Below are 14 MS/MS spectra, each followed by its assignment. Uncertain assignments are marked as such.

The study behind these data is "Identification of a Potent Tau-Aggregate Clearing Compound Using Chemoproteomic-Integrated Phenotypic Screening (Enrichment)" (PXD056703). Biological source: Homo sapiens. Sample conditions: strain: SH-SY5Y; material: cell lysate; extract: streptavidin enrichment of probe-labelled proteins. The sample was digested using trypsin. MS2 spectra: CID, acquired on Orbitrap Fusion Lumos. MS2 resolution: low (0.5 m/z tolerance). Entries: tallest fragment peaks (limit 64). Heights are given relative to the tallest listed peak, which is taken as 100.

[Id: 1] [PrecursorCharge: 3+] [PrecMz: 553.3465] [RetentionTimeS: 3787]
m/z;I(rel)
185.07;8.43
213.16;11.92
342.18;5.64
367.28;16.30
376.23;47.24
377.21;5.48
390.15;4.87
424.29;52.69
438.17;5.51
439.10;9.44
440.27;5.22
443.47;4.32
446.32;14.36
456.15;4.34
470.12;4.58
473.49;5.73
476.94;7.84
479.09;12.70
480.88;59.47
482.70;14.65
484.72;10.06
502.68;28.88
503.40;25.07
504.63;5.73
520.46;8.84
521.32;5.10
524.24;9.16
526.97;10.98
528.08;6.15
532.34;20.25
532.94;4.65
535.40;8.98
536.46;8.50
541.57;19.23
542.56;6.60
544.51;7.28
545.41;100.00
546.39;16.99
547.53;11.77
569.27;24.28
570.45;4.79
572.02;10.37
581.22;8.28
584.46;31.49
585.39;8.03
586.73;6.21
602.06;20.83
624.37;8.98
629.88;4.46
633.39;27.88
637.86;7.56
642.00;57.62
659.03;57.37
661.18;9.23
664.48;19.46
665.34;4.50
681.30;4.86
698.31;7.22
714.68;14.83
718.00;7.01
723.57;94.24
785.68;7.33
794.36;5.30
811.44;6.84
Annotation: 376.23 (y1+); 367.28 (y2++); 424.29 (y3++); 480.88 (y4++); 545.41 (y5++); 602.06 (y6++); 659.03 (y7++); 723.57 (y8++); 482.70 (y8+++); 520.46 (y9+++); 213.16 (b2+); 342.18 (b3+); 456.15 (b4+); 569.27 (b5+); 698.31 (b6+); 811.44 (b7+); 642.00 (b9++); 438.17 (b4-H2O+); 439.10 (b4-NH3+); 185.07 (a2+); 377.21 (y1+ 13C); 570.45 (b5+ 13C)
Candidate peptides: {"VLENIELNK(+229.16)K(+229.16)": "confident"}
Protein's organism: Homo sapiens

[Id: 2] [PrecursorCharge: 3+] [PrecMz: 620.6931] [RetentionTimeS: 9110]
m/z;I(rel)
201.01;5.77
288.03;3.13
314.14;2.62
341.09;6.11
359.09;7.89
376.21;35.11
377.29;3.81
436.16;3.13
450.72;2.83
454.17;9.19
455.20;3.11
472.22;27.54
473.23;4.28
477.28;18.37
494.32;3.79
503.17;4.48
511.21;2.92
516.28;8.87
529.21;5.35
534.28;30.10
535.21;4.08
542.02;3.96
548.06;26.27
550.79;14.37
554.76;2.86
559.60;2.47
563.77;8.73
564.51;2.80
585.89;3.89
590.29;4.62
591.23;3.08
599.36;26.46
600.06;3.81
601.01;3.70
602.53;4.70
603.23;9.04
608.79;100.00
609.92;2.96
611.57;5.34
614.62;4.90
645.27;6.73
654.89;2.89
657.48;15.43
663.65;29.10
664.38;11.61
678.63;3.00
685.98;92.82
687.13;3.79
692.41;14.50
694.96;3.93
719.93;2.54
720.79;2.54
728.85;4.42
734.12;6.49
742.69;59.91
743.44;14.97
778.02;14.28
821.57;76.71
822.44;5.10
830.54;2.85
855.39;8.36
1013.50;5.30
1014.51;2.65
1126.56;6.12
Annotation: 376.21 (y1+); 477.28 (y2+); 534.28 (y3+); 503.17 (y8++); 694.96 (y12++); 201.01 (b2+); 288.03 (b3+); 359.09 (b4+); 472.22 (b5+); 529.21 (b6+); 855.39 (b9+); 1013.50 (b11+); 1126.56 (b12+); 563.77 (b12++); 599.36 (b13++); 663.65 (b14++); 692.41 (b15++); 742.69 (b16++); 516.28 (y3-H2O+); 645.27 (y4-H2O+); 550.79 (y9-H2O++); 657.48 (y11-H2O++); 685.98 (y12-H2O++); 778.02 (y14-H2O++); 821.57 (y15-H2O++); 341.09 (b4-H2O+); 454.17 (b5-H2O+); 511.21 (b6-H2O+); 554.76 (b12-H2O++); 590.29 (b13-H2O++); 377.29 (y1+ 13C); 455.20 (b5-H2O+ 13C); 473.23 (b5+ 13C); 535.21 (y3+ 13C); 1014.51 (b11+ 13C)
Candidate peptides: {"SLSALGNVISALAEGTK(+229.16)": "confident"}

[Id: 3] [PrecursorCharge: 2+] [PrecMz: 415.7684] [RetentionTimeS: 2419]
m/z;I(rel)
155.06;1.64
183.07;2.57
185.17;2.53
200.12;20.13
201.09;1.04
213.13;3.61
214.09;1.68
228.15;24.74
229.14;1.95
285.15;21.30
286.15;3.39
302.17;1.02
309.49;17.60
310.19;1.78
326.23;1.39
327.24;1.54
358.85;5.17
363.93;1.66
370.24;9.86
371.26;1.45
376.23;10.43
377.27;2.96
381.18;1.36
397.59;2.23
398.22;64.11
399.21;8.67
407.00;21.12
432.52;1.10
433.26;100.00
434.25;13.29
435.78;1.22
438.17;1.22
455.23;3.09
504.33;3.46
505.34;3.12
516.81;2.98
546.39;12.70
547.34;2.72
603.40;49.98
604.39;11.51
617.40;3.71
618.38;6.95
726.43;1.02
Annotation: 376.23 (y1+); 433.26 (y2+); 546.39 (y3+); 603.40 (y4+); 228.15 (b3+); 285.15 (b4+); 398.22 (b5+); 455.23 (b6+); 200.12 (a3+); 370.24 (a5+); 407.00 (p-H2O++); 377.27 (y1+ 13C); 399.21 (b5+ 13C); 434.25 (y2+ 13C); 547.34 (y3+ 13C); 604.39 (y4+ 13C)
Candidate peptides: {"AVGGLGK(+229.16)": "fairly confident"}
Protein's organism: Homo sapiens

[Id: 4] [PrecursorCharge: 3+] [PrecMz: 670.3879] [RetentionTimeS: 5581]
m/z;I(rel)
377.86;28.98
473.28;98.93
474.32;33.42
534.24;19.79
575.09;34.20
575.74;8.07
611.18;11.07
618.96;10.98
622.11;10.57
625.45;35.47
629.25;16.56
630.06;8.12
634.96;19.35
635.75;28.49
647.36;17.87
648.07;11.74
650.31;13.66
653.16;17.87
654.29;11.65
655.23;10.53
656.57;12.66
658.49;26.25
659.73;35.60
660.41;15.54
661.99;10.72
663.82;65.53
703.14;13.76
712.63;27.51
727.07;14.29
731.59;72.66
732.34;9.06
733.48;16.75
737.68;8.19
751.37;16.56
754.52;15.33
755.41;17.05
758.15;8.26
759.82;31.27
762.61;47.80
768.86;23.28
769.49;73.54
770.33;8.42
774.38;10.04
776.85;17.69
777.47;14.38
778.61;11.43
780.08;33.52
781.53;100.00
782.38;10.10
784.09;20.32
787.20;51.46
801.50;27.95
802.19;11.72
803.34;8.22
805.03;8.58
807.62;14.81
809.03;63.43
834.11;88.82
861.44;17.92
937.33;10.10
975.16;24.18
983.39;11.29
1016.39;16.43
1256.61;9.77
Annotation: 754.52 (y5+); 377.86 (y5++); 575.09 (y9++); 774.38 (b9+); 861.44 (b10+); 712.63 (b16++); 473.28 (y2+ or b6+); 759.82 (b17-H2O++ or y13-H2O++); 768.86 (b17++ or y13++)
Candidate peptides: {"ALSSGGSITSPPLSPALPK(+229.16)": "doubtful"}

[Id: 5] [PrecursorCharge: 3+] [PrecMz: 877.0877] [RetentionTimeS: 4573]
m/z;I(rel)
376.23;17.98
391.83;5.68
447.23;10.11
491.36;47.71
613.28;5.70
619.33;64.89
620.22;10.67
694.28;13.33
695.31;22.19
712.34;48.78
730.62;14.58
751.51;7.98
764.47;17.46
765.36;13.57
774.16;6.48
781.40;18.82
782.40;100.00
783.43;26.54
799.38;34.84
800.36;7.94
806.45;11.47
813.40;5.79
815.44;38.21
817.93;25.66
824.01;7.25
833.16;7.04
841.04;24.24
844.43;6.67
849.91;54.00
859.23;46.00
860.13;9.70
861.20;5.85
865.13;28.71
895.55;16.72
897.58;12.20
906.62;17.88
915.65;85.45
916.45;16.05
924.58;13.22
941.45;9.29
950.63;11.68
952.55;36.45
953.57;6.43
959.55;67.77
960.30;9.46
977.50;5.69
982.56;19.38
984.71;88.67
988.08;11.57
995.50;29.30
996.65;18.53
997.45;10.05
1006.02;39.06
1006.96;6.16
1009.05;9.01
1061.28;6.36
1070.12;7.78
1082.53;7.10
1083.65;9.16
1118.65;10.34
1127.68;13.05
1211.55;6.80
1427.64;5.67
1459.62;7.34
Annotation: 376.23 (y1+); 491.36 (y2+); 619.33 (y3+); 782.40 (y4+); 391.83 (y4++); 895.55 (y5+); 982.56 (y6+); 1083.65 (y7+); 817.93 (y12++); 959.55 (y15++); 1009.05 (y16++); 613.28 (b6+); 712.34 (b7+); 799.38 (b8+); 995.50 (b10+); 1082.53 (b11+); 1211.55 (b12+); 1459.62 (b14+); 730.62 (b14++); 924.58 (b18++); 1006.02 (b19++); 1070.12 (b20++); 1127.68 (b21++); 764.47 (y4-H2O+); 950.63 (y15-H2O++); 694.28 (b7-H2O+); 695.31 (b7-NH3+); 781.40 (b8-H2O+); 977.50 (b10-H2O+); 815.44 (b16-H2O++); 1118.65 (b21-H2O++); 915.65 (b18-H2O++ or y14++); 620.22 (y3+ 13C); 783.43 (y4+ 13C); 800.36 (b8+ 13C); 996.65 (b10+ 13C)
Candidate peptides: {"QGSPDQVSPVSEM(+15.99)TSTSLYQDK(+229.16)": "confident"}
Protein's organism: Homo sapiens

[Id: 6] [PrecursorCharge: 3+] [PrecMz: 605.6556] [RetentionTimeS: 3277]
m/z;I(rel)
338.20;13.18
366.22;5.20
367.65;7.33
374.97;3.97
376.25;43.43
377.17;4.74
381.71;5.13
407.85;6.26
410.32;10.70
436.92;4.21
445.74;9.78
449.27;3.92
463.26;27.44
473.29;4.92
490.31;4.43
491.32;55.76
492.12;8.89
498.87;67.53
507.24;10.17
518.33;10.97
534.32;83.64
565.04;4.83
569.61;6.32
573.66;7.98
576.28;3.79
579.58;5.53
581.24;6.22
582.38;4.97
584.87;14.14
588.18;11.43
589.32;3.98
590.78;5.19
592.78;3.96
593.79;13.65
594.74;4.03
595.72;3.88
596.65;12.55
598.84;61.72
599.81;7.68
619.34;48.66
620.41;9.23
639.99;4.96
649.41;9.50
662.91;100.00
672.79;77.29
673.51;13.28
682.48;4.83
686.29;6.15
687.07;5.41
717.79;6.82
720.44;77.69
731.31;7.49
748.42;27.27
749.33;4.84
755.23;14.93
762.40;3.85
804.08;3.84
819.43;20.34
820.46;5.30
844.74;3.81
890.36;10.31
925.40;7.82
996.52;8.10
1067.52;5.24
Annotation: 376.25 (y1+); 491.32 (y2+); 619.34 (y3+); 748.42 (y4+); 819.43 (y5+); 410.32 (y5++); 890.36 (y6+); 445.74 (y6++); 649.41 (y9++); 518.33 (b2+); 762.40 (b4+); 381.71 (b4++); 925.40 (b5+); 463.26 (b5++); 996.52 (b6+); 498.87 (b6++); 1067.52 (b7+); 534.32 (b7++); 598.84 (b8++); 662.91 (b9++); 720.44 (b10++); 473.29 (y2-H2O+); 377.17 (y1+ 13C); 492.12 (y2+ 13C); 620.41 (y3+ 13C); 749.33 (y4+ 13C); 820.46 (y5+ 13C)
Candidate peptides: {"K(+229.16)C(+57.02)PFYAAEQDK(+229.16)": "fairly confident", "(+229.16)-KC(+57.02)PFYAAEQDK(+229.16)": "doubtful"}
Same sequence; the site is what is uncertain.
Protein's organism: Homo sapiens

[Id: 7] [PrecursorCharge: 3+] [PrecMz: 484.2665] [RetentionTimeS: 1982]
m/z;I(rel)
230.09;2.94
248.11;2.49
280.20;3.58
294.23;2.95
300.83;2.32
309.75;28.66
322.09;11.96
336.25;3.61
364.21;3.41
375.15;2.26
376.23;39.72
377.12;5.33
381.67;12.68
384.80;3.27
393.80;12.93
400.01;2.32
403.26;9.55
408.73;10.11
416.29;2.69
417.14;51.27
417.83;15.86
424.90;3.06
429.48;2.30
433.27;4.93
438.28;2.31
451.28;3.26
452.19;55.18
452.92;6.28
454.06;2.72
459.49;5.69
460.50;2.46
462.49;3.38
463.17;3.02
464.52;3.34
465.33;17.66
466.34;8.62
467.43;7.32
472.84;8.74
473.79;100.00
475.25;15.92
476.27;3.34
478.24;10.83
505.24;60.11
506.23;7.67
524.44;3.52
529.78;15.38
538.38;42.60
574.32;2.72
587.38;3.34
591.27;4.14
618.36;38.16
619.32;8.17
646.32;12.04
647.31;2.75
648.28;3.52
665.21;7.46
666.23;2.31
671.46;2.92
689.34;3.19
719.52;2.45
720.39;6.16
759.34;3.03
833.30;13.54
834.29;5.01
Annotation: 376.23 (y1+); 381.67 (y4++); 438.28 (y5++); 689.34 (b6+); 538.38 (b9++); 473.79 (y6++ or b8++); 505.24 (y2+ or b4+); 478.24 (p-H2O+++); 377.12 (y1+ 13C)
Candidate peptides: {"RSFNALQEEK(+229.16)": "tentative", "RSFNLAQEEK(+229.16)": "doubtful"}
Two adjacent residues could be the other way round.

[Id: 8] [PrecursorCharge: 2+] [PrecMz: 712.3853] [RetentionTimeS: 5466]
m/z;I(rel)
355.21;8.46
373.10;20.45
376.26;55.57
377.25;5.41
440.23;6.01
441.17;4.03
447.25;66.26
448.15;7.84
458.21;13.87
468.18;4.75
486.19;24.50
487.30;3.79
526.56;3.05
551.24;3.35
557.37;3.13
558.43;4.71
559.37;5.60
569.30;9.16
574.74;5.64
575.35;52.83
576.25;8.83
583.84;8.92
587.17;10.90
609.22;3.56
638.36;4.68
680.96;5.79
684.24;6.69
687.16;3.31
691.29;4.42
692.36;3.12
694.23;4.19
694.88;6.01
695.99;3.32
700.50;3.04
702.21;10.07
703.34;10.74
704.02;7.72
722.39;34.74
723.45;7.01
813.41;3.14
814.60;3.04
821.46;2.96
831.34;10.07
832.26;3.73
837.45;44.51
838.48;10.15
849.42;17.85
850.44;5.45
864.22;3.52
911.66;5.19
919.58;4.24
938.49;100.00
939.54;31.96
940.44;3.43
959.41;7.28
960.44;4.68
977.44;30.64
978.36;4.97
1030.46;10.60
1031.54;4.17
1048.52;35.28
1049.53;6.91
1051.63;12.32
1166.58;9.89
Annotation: 376.26 (y1+); 447.25 (y2+); 575.35 (y3+); 722.39 (y4+); 837.45 (y5+); 938.49 (y6+); 1051.63 (y7+); 1166.58 (y8+); 583.84 (y8++); 373.10 (b4+); 486.19 (b5+); 587.17 (b6+); 702.21 (b7+); 849.42 (b8+); 977.44 (b9+); 1048.52 (b10+); 557.37 (y3-H2O+); 355.21 (b4-H2O+); 468.18 (b5-H2O+); 569.30 (b6-H2O+); 684.24 (b7-H2O+); 831.34 (b8-H2O+); 959.41 (b9-H2O+); 1030.46 (b10-H2O+); 458.21 (a5+); 703.34 (p-H2O++); 377.25 (y1+ 13C); 448.15 (y2+ 13C); 487.30 (b5+ 13C); 576.25 (y3+ 13C); 723.45 (y4+ 13C); 832.26 (b8-H2O+ 13C); 838.48 (y5+ 13C); 850.44 (b8+ 13C); 939.54 (y6+ 13C); 978.36 (b9+ 13C); 1049.53 (b10+ 13C)
Candidate peptides: {"SGIDITDFQAK(+229.16)": "confident"}
Protein's organism: Homo sapiens

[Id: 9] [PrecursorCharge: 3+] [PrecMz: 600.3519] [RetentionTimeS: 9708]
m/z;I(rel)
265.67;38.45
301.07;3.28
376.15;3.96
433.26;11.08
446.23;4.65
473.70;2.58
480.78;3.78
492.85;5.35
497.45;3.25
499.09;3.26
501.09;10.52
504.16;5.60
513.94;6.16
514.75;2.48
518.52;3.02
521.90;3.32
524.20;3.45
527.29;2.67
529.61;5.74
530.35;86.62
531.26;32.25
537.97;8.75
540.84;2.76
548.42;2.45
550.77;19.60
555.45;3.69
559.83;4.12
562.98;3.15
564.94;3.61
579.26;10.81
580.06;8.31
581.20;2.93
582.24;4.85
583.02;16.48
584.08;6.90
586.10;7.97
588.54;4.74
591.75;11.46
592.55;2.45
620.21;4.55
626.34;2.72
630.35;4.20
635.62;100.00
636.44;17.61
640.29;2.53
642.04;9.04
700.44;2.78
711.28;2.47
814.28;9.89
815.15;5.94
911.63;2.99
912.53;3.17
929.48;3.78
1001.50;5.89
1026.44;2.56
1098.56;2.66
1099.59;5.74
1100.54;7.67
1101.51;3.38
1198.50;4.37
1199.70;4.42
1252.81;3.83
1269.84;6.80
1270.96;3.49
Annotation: 376.15 (y1+); 433.26 (y2+); 530.35 (y3+); 265.67 (y3++); 700.44 (y5+); 642.04 (y10++); 814.28 (y13++); 446.23 (b4+); 630.35 (b6+); 929.48 (b8+); 501.09 (b9++); 1099.59 (b10+); 550.77 (b10++); 1269.84 (b12+); 635.62 (b12++); 531.26 (y3+ 13C); 1270.96 (b12+ 13C)
Candidate peptides: {"TAWSALWLAVVAPGK(+229.16)": "confident"}
Protein's organism: Homo sapiens

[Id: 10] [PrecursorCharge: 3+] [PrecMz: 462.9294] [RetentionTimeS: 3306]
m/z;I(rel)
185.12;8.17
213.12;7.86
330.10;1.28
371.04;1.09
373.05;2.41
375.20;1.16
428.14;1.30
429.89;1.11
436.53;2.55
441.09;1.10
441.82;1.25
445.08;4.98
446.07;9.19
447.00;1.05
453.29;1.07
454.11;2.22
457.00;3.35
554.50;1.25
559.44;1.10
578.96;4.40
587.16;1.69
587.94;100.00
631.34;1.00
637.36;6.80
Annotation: 587.94 (y8++); 637.36 (y9++); 213.12 (b2+); 578.96 (y8-H2O++); 185.12 (a2+); 457.00 (p-H2O+++)
Candidate peptides: {"IVGWYHTGPK(+229.16)": "leaning"}

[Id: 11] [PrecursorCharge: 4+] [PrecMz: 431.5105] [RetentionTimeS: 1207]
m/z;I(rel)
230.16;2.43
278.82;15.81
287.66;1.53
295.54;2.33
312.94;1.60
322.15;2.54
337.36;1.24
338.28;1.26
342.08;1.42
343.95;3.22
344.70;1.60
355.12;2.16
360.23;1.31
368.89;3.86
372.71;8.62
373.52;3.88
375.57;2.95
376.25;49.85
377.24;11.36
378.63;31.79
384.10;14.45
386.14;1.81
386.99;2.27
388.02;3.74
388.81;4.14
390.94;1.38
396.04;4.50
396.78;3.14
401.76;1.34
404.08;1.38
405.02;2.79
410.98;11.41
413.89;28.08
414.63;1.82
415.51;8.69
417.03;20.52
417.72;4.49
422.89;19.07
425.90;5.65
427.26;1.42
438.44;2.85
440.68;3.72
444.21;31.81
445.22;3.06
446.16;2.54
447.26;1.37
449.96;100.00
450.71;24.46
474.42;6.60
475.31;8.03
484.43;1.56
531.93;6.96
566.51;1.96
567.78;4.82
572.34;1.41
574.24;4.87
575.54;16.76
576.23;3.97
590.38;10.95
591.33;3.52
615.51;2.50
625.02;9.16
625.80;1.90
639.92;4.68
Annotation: 376.25 (y1+); 475.31 (y2+); 590.38 (y3+); 474.42 (y4++); 531.93 (y5++); 575.54 (y6++); 384.10 (y6+++); 639.92 (y7++); 574.24 (b3+); 378.63 (b6+++); 625.02 (b7++); 417.03 (b7+++); 449.96 (b8+++); 377.24 (y1+ 13C); 591.33 (y3+ 13C)
Candidate peptides: {"K(+229.16)SESDK(+229.16)DVK(+229.16)": "leaning", "(+229.16)-KSESDK(+229.16)DVK(+229.16)": "doubtful"}
Same sequence; the site is what is uncertain.
Protein's organism: Homo sapiens

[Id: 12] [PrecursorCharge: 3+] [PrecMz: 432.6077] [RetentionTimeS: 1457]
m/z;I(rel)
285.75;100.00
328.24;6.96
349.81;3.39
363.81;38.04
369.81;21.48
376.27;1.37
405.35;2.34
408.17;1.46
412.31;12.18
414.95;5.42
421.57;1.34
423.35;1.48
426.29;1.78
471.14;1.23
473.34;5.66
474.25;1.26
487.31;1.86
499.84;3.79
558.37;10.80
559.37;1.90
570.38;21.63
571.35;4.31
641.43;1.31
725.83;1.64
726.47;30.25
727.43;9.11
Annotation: 473.34 (y2+); 570.38 (y3+); 285.75 (y3++); 641.43 (y4+); 369.81 (y5++); 405.35 (y6++); 558.37 (b3+); 328.24 (b4++); 726.47 (b5+); 363.81 (b5++); 412.31 (b6++); 474.25 (y2+ 13C); 559.37 (b3+ 13C); 571.35 (y3+ 13C); 727.43 (b5+ 13C)
Candidate peptides: {"K(+229.16)EAPAPPK(+229.16)": "fairly confident", "(+229.16)-KEAPAPPK(+229.16)": "doubtful"}
Same sequence; the site is what is uncertain.
Protein's organism: Homo sapiens

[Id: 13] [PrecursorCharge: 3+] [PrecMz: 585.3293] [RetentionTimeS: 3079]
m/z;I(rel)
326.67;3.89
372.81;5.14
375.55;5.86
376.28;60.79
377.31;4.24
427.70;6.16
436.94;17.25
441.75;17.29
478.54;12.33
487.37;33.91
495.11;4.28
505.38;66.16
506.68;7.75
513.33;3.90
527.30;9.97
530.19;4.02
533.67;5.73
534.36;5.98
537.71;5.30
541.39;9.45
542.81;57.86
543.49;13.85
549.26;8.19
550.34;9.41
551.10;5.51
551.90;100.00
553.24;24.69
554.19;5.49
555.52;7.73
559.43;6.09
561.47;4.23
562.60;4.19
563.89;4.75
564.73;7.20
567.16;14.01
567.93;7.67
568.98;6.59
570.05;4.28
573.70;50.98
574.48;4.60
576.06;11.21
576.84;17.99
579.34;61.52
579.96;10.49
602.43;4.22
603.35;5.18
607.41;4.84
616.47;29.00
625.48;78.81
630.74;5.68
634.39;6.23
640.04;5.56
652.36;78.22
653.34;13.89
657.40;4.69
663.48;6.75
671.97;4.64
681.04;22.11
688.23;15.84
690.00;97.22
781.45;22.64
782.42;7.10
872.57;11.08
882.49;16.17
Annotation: 376.28 (y1+); 505.38 (y2+); 652.36 (y3+); 781.45 (y4+); 882.49 (y5+); 441.75 (y5++); 549.26 (y7++); 657.40 (b4+); 372.81 (b5++); 872.57 (b6+); 436.94 (b6++); 487.37 (b7++); 551.90 (b8++); 625.48 (b9++); 690.00 (b10++); 634.39 (y3-H2O+); 542.81 (b8-H2O++); 616.47 (b9-H2O++); 681.04 (b10-H2O++); 579.34 (p-H2O+++); 377.31 (y1+ 13C); 653.34 (y3+ 13C); 782.42 (y4+ 13C)
Candidate peptides: {"(+229.16)-KIDASQTEFEK(+229.16)": "tentative", "K(+229.16)IDASQTEFEK(+229.16)": "tentative"}
Same sequence; the site is what is uncertain.
Protein's organism: Homo sapiens

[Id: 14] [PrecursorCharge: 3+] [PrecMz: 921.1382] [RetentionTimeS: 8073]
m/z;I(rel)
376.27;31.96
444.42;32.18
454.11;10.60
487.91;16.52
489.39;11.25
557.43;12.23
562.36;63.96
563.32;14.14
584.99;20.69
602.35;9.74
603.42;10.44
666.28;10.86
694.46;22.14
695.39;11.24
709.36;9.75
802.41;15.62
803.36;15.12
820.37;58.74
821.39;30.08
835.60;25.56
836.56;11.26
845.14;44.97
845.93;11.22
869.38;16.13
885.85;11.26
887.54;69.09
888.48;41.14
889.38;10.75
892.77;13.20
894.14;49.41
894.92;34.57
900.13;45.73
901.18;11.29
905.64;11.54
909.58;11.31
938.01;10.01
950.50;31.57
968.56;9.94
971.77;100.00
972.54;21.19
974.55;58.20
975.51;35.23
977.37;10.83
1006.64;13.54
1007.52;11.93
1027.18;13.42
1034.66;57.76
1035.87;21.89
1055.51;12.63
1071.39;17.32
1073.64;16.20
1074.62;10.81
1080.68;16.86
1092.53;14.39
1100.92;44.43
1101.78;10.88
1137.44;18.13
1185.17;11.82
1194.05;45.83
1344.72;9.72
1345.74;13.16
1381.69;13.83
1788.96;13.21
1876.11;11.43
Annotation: 376.27 (y1+); 562.36 (y2+); 887.54 (y5+); 444.42 (y5++); 974.55 (y6+); 487.91 (y6++); 1073.64 (y7+); 709.36 (y10++); 971.77 (y15++); 1071.39 (y17++); 820.37 (b7+); 1344.72 (b12+); 845.14 (b15++); 894.14 (b16++); 938.01 (b17++); 1100.92 (b20++); 1194.05 (b21++); 802.41 (b7-H2O+); 563.32 (y2+ 13C); 821.39 (b7+ 13C); 888.48 (y5+ 13C); 975.51 (y6+ 13C); 1074.62 (y7+ 13C)
Candidate peptides: {"LASYWAQPQDALSQEVSPEVWK(+229.16)": "fairly confident"}
Protein's organism: Homo sapiens